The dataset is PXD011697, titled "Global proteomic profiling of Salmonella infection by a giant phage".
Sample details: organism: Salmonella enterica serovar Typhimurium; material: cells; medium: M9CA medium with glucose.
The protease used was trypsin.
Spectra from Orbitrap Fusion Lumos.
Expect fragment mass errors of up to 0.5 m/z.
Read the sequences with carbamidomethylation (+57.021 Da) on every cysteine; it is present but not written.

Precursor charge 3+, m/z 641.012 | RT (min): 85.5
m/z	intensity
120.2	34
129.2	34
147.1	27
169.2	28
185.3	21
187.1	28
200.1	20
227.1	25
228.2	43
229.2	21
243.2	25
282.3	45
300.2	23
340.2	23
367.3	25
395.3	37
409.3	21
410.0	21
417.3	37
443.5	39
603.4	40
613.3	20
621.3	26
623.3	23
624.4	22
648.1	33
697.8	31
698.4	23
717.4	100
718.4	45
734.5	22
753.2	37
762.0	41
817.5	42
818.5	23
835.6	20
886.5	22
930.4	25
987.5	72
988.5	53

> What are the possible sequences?
LPAIPELTVGGGVNWQNR
Reliability: 99%
Close rivals: none found

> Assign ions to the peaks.
282.3 b3+; 367.3 a4+; 395.3 b4+; 417.3 y3+; 603.4 y4+; 621.3 b6+; 717.4 y5+; 718.4 y5+ isotope; 734.5 b7+; 753.2 b15++; 835.6 b8+; 930.4 y8+; 987.5 y9+; 988.5 y9+ isotope